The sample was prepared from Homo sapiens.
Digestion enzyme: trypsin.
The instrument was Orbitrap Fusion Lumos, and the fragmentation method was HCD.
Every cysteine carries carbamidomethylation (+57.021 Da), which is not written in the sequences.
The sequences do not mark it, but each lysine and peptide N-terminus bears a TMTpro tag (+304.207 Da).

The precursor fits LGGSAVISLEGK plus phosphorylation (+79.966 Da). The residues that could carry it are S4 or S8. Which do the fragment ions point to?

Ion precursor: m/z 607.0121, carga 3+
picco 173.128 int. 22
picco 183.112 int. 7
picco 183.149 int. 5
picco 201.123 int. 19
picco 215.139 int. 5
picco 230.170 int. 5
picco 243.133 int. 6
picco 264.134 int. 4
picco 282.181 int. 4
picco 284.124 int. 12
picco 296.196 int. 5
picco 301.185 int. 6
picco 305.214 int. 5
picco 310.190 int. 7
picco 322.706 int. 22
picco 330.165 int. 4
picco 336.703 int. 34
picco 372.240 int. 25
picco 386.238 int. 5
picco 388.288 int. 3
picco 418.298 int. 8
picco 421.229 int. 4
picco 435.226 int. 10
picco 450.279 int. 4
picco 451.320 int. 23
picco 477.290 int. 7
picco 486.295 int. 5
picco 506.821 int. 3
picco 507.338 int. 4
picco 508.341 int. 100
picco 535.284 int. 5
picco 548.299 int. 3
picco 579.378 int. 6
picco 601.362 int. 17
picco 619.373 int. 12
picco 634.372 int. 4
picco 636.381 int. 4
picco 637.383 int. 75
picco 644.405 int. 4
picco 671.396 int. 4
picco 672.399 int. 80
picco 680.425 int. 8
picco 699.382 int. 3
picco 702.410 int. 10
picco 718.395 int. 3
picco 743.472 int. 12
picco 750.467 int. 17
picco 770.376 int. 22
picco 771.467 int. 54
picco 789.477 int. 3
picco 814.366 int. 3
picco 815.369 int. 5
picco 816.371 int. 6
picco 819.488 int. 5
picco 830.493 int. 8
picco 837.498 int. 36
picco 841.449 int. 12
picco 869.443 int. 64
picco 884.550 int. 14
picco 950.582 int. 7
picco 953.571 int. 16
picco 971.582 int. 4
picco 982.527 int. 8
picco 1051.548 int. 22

The site is S4, and the peptide is written LGGS[Phospho]AVISLEGK. ion(s): b5 at 770.376, y5 at 837.498 and b6 at 869.443 | fits: S4 | does not fit: S8.

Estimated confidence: very high, 99%
Ion assignments: 451.320 y1, 508.341 y2, 637.383 y3, 750.467 y4, 837.498 y5, 950.582 y6, 418.298 b1, 770.376 b5, 869.443 b6, 982.527 b7, 619.373 y3-H2O, 310.190 y3-H2O 2+, 819.488 y5-H2O, 601.362 b4-H3PO4, 672.399 b5-H3PO4, 771.467 b6-H3PO4, 884.550 b7-H3PO4, 971.582 b8-H3PO4, 1051.548 b8-H2O, 841.449 a6, 173.128 IS-CO internal, 183.112 IS-H2O internal, 201.123 IS internal, 215.139 LE-CO internal, 243.133 LE internal, 330.165 SLE internal, 305.214 whole tag